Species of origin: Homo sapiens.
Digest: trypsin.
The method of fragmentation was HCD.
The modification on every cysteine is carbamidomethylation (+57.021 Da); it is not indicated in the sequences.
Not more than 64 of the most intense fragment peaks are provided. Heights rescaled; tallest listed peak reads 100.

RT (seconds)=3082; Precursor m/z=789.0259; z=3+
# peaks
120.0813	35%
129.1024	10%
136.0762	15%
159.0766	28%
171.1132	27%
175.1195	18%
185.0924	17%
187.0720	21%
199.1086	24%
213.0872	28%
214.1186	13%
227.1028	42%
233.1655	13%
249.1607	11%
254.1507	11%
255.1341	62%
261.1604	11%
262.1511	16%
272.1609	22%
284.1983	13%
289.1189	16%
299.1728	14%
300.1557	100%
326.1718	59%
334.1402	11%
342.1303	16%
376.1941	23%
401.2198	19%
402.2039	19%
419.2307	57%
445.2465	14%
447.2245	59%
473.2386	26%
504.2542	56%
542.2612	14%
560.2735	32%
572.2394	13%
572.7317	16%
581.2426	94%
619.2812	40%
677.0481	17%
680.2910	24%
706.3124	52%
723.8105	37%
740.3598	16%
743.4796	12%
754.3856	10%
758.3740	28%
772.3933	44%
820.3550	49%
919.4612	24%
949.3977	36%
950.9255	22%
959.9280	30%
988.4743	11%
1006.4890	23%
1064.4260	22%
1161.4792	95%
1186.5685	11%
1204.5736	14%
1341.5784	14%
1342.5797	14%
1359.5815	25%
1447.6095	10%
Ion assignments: y1 at 175.1195; y2 at 262.1511; y3 at 376.1941; y4 at 504.2542; y5 at 619.2812; y6 at 706.3124; y7 at 820.3550; y8 at 949.3977; y9 at 1064.4260; y10 at 1161.4792; y10++ at 581.2426; y12 at 1359.5815; y12++ at 680.2910; y13++ at 723.8105; y17++ at 959.9280; b2 at 187.0720; b3 at 300.1557; b4 at 447.2245; b7 at 772.3933; b8 at 919.4612; b9 at 1006.4890; y10-H2O++ at 572.2394; y10-NH3++ at 572.7317; y12-H2O at 1341.5784; y17-H2O++ at 950.9255; b7-H2O at 754.3856; b9-H2O at 988.4743; a2 at 159.0766; a3 at 272.1609; a4 at 419.2307; internal PT-CO at 171.1132; internal SP at 185.0924; internal PT at 199.1086; internal PD at 213.0872; internal PE at 227.1028; internal LF-CO at 233.1655; internal LF at 261.1604; internal PEV at 326.1718; internal PDE at 342.1303; internal FPEV at 473.2386; internal PEVFS at 560.2735; imm F at 120.0813; y12-H2O M+1 at 1342.5797
Peptide: N[+0.9840]ALFPEVFSPTPDENSDQNSR
Confidence in the match: almost certain, 99%
Molecular formula: C101H149N27O39; Calculated monoisotopic mass: 2364.0506 Da; Bonds covered: 16 of 20; Species: Homo sapiens; Observed mass: 2364.056 Da